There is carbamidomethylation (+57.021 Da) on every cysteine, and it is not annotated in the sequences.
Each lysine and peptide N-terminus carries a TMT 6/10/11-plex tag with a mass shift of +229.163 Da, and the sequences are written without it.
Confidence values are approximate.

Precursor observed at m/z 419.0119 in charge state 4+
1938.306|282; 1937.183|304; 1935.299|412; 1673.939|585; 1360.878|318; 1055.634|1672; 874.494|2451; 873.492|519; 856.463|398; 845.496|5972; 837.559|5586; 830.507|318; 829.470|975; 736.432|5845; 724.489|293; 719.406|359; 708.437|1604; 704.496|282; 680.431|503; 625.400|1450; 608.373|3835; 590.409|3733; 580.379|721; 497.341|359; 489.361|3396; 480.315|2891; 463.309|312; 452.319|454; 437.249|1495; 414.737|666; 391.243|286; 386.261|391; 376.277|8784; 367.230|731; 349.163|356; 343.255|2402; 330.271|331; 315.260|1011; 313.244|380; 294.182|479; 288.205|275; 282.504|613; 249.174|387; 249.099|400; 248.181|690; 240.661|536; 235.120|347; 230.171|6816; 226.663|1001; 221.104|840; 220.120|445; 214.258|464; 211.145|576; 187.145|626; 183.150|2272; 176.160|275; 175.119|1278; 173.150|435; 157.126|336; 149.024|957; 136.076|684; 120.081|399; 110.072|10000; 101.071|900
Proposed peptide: LHQQHPLTLK
Reliability: 99%
PTMs: only the fixed ones
Theoretical neutral mass: 1672.0190 Da
Precursor mass error: -0.3 ppm
Share of listed intensity explained: 69%
Source protein: Protein kinase C zeta type (PRKCZ, Q05513)
Protein positions: 50-59
Protein's organism: Homo sapiens
Precursor neutral mass: 1672.018 Da
What each peak is:
  101.071 imm. Q
  110.072 imm. H
  183.150 internal PL-28
  211.145 internal PL
  230.171 tag ion
  235.120 internal HP
  240.661 b2^2
  315.260 a1
  343.255 b1
  376.277 y1
  437.249 b5^2
  452.319 a2
  480.315 b2
  489.361 y2
  580.379 a3
  590.409 y3
  608.373 b3
  708.437 a4
  719.406 b4-17
  736.432 b4
  845.496 a5
  856.463 b5-17
  873.492 b5

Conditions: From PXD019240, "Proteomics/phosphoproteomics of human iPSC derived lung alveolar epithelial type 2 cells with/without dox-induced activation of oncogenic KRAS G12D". Sample source (organism): Homo sapiens. Proteolysis was carried out with trypsin. Acquisition was done on Q Exactive HF-X. These are deconvoluted peaks, so an ion of higher charge, the precursor included, can appear at its 1+ m/z.